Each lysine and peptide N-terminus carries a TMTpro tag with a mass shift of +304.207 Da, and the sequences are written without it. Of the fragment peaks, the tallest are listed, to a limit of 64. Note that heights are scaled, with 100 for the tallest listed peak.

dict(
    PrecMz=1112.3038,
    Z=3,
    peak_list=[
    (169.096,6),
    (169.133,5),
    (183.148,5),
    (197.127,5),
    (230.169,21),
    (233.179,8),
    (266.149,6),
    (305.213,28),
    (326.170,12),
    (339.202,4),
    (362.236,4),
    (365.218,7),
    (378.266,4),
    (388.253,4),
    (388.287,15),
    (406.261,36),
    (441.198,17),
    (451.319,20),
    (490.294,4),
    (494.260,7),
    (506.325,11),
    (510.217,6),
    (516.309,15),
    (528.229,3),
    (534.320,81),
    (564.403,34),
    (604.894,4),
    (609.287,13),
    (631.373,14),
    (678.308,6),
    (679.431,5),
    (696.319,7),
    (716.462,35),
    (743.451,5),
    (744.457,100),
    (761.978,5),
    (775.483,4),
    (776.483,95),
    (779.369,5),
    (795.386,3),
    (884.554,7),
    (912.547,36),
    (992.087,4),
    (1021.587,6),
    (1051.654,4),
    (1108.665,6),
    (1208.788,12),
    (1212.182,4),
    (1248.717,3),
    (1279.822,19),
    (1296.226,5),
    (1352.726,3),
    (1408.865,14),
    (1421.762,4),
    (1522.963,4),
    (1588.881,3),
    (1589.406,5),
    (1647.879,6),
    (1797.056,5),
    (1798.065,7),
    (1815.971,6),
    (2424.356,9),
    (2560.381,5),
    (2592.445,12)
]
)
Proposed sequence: TQPIPAPVEDSVSSTIEAKPDLK
Conf.: 99%
Also possible: none found
Modified residues: only the fixed ones | Chemical formula: C130[13C]21H251N29[15N]6O47 | Monoisotopic mass: 3333.8853 Da | Intensity explained: 81% | Bond coverage: 15 of 22 | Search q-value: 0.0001 | Protein match: Cytoskeleton-associated protein 5 (Ckap5, A2AGT5) | Observed mass: 3333.890 Da
Marked peaks: 744.46 (b4), 776.48 (y4), 534.32 (b2), 912.55 (b6), 406.26 (b1), 716.46 (a4), 564.40 (y2), 305.21 (tag ion), 451.32 (y1), 1279.82 (y6), 441.20 (internal PVED), 516.31 (b2-H2O), 1408.87 (y7), 631.37 (b3), 609.29 (internal PAPVED), 326.17 (internal PVE), 1208.79 (y5), 506.33 (a2), 1798.07 (y11 M+1), 884.55 (a6), 365.22 (internal PAPV), 494.26 (internal PAPVE), 1108.67 (b8), 169.10 (internal PA), 266.15 (internal PAP), 197.13 (internal PV), 169.13 (internal PV-CO), 679.43 (y3), 1797.06 (y11), 1296.23 (y19^2), 378.27 (a1), 992.09 (y13^2), 1421.76 (b11-H2O), 339.20 (internal QPI), 1212.18 (y17^2), 604.89 (y5^2), 528.23 (internal PVEDS), 1352.73 (b10)

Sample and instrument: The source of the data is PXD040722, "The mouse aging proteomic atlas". The specimen is from Mus musculus. The digesting enzyme was trypsin. Tandem mass spectra were obtained on Orbitrap Fusion Lumos.